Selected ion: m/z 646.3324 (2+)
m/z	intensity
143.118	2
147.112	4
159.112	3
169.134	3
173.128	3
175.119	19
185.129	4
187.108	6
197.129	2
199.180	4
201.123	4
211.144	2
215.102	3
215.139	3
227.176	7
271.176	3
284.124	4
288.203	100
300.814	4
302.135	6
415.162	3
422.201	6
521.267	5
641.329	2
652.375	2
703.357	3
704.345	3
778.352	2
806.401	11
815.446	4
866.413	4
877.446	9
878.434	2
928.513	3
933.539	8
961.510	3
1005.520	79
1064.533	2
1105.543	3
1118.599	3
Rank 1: VSDLAGLDVGW(diox)K - very likely, 85% / something unlisted - long shot, 15%
Mods: dioxidation on W11
Explained intensity: 17%
Bonds covered: 7 of 11
Organism: Rattus norvegicus
Neutral mass: 1290.650 Da
Stretches of unproven order: V1-S2, G6-D8, G10-W11
Matched peaks:
147.112  y(1)
422.201  y(3)
521.267  y(4)
806.401  y(7)
877.446  y(8)
1105.543  y(10)
187.108  b(2)
302.135  b(3)
284.124  b(3)-H2O
159.112  a(2)

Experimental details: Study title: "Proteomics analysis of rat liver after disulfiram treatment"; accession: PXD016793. The sample comes from Rattus norvegicus. Digestion of the proteins employed trypsin. Run on Q Exactive, fragmented with HCD.